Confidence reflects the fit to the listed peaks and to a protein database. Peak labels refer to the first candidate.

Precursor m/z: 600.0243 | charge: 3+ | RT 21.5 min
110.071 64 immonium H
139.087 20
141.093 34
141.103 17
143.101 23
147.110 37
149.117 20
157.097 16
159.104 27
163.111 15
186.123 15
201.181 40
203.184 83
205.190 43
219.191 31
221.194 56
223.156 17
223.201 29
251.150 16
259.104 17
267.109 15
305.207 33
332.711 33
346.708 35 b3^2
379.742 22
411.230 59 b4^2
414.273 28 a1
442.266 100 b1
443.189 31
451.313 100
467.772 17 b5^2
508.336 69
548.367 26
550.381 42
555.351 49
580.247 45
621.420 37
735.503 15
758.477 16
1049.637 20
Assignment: (+304.21)-HHLELEK(+304.21)QR - fair, 80%
Neutral mass: 1797.051 Da

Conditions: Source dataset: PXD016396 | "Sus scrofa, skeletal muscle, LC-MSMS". The biological source of the sample is Sus scrofa domesticus. Sample conditions: run type: fraction series; strain: Duroc x Landrace x Large White crossbred; material: longissimus dorsi skeletal muscle; multiplexed diets: control (1.31% lysine), lysine deficiency (0.83% lysine), lysine rescue, pooled reference; fraction: 10. Protease for the digest: trypsin. Measured on Orbitrap Fusion (HCD).